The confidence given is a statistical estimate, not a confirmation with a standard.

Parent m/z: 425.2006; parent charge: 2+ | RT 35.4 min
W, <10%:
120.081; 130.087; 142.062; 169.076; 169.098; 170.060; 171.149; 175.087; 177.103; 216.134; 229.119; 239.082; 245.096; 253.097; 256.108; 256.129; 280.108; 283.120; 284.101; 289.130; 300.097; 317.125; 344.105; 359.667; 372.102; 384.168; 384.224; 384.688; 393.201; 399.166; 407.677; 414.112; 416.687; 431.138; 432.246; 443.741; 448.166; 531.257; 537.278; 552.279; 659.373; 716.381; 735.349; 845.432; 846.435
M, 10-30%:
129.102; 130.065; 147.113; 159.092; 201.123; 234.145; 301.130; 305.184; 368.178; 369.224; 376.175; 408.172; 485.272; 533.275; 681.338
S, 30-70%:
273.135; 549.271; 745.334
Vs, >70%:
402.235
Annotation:
147.11	y1
234.15	y2
305.18	y3
402.24	y4
549.27	y5
735.35	y6
368.18	y6^2
301.13	b2
448.17	b3
129.10	y1-H2O
130.09	y1-NH3
216.13	y2-H2O
384.22	y4-H2O
485.27	y5-CH4SO
531.26	y5-H2O
359.67	y6-NH3^2
283.12	b2-H2O
284.10	b2-NH3
384.17	b3-CH4SO
431.14	b3-NH3
273.14	a2
393.20	parent-CH4SO^2
416.69	parent-NH3^2
169.10	internal PA
245.10	internal M(+15.99)P
256.13	internal PAS
159.09	W immonium
Peptide call: NWM(+15.99)PASK [99%]
Modifications: oxidation on M3 | Matched intensity: 56% | Source protein: Homer protein homolog 2 (HOMER2, Q9NSB8) | Observed mass: 848.387 Da | Residues the ladder does not order: none

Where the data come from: Sample origin: Homo sapiens. The proteins were cleaved with trypsin. These are HCD spectra.